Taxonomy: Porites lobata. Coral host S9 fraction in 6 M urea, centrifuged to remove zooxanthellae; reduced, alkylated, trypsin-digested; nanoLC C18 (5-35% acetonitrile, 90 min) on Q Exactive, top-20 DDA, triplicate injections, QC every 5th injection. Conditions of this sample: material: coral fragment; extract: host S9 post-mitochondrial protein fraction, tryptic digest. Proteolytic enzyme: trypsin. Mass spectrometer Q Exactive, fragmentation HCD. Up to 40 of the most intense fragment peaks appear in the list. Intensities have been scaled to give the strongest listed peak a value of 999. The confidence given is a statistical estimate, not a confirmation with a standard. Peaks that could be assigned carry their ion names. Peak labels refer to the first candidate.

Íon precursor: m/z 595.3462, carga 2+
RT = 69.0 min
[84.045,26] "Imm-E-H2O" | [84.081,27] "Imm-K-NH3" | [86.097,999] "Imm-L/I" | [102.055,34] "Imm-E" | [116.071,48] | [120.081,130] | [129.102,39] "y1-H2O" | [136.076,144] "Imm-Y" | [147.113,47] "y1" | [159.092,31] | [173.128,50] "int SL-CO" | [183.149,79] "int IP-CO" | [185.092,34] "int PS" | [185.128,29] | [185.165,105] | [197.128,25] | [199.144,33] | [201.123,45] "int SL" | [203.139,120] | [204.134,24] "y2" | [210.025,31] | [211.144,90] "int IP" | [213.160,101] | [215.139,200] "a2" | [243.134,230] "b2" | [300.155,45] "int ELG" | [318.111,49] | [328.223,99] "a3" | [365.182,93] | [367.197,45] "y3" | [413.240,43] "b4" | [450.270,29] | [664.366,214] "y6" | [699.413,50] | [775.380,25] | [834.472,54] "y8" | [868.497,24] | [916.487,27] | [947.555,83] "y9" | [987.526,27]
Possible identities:
- IELGIPSLYGK | 99%
Modifications: none | Theoretical neutral mass: 1188.6754 Da | Precursor mass error: +2.0 ppm | Matched intensity: 73% | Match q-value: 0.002 | Organism: Porites lobata | Measured neutral mass: 1188.678 Da | Cleavage: one end was not made by the enzyme